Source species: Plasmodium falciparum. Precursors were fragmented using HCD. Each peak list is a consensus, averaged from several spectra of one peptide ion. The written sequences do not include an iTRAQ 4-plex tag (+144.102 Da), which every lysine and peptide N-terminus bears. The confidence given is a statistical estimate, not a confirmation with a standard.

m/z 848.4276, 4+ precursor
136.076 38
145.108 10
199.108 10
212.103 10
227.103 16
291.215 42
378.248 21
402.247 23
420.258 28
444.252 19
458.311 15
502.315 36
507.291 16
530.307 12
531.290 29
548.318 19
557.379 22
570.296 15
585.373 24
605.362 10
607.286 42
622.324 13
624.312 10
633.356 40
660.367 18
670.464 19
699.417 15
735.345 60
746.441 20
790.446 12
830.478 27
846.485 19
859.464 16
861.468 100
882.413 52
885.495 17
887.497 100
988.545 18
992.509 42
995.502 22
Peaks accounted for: 291.215 y1; 378.248 y2; 507.291 y3; 622.324 y4; 607.286 b4; 735.345 b5; 882.413 b6; 995.502 b7; 136.076 imm(Y); 145.108 tag ion
Candidate peptides:
#1 EAFDQFLQTLLNNYEIM[Oxidation]HKEDESK	0.90
Mods: oxidation on M17
Calculated monoisotopic mass: 3389.6815 Da
Bonds covered: 8 of 23
Order not shown by the fragments: E1-D4, Q8-E20